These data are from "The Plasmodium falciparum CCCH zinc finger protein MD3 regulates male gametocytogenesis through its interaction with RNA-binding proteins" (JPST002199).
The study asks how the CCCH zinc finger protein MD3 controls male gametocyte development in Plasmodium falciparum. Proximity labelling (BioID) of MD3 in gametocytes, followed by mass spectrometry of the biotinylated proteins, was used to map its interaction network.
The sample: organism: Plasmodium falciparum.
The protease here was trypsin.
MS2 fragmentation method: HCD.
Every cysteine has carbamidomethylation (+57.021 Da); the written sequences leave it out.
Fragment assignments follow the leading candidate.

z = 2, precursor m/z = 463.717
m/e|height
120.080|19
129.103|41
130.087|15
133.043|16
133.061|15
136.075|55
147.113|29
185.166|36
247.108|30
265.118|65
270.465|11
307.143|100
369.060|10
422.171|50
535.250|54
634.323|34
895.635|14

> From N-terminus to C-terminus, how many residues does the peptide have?
7 residues in total.

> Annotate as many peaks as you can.
- 307.143: y2
- 265.118: a2
- 136.075: immonium Y
- 535.250: y4
- 422.171: y3
- 129.103: y1-H2O
- 634.323: y5
- 147.113: y1
- 133.043: immonium C(cam)
- 130.087: y1-NH3

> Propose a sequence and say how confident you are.
EYVIDCK - almost certain, 99%